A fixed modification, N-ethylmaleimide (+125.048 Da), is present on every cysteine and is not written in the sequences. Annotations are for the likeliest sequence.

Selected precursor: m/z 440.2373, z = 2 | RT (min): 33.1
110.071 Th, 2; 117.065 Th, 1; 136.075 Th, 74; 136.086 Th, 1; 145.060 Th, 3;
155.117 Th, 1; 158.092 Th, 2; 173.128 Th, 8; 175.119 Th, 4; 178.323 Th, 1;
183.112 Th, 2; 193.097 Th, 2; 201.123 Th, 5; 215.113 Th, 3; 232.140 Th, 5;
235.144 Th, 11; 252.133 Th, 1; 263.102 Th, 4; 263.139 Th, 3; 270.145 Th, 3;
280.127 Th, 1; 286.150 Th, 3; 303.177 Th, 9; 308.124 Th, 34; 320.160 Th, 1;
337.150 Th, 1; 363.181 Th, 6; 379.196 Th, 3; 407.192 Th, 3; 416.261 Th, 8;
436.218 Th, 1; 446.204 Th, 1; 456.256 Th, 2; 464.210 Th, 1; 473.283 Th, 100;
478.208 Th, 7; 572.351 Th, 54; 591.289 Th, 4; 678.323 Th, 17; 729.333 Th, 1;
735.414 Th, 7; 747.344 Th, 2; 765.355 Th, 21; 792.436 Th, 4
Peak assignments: {"a2": 117.07, "immonium Y": 136.08, "b2": 145.06, "y1-NH3": 158.09, "y1": 175.12, "y2-NH3": 215.11, "y2": 232.14, "internal YV-CO": 235.14, "internal YV": 263.14, "a3": 280.13, "y3-NH3": 286.15, "y3": 303.18, "b3": 308.12, "internal GYV": 320.16, "a4": 379.20, "b4": 407.19, "y4": 416.26, "a5": 436.22, "b5-H2O": 446.20, "y5-NH3": 456.26, "b5": 464.21, "y5": 473.28, "y6": 572.35, "y7": 735.41, "y8": 792.44}
Sequences that fit:
1. SGYVGLAGR (confidence 0.99)
Intensity explained: 79% | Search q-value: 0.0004 | Observed mass: 878.460 Da
Probable second peptide in the scan: ISSIDMGR [z=2] - b2 201.12, y3 363.18, y4 478.21, y5 591.29, y6 678.32, y7 765.36

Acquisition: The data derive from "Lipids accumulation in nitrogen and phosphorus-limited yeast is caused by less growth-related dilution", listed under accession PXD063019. The study's record names Yarrowia lipolytica and Rhodotorula toruloides. Experimental condition: strain: IFO0880; material: cells; method: label-free data-dependent acquisition, Orbitrap Fusion Lumos. Proteins were digested with trypsin. Note that fragmentation was by HCD.